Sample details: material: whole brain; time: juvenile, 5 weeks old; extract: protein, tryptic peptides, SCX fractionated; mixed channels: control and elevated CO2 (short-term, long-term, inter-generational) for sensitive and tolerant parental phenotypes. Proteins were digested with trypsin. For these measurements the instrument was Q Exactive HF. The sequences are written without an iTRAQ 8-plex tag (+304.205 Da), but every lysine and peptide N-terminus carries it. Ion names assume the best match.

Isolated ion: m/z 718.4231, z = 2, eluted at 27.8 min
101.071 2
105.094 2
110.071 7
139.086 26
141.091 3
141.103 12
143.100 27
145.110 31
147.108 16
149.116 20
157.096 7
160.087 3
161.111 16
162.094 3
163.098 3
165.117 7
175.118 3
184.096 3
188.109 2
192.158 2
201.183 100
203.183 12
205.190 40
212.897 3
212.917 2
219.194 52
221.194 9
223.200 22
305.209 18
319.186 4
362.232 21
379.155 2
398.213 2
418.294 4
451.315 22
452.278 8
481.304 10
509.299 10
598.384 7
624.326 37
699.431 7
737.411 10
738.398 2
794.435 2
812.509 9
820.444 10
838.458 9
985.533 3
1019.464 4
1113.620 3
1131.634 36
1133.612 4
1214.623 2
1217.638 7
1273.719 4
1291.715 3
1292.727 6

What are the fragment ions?
451.315: y(1), 598.384: y(2), 699.431: y(3), 812.509: y(4), 362.232: b(1), 509.299: b(2), 624.326: b(3), 737.411: b(4), 838.458: b(5), 985.533: b(6), 820.444: b(5)-H2O, 481.304: a(2), 305.209: intact tag

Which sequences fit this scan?
* GFDLTFK	very strong

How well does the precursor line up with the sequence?
Error in ppm: -1.1 (calculated m/z 718.4239).

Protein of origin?
Dolichyl-diphosphooligosaccharide--protein glycosyltransferase 48 kDa subunit (A0A3Q1EW13), residues 81 to 87.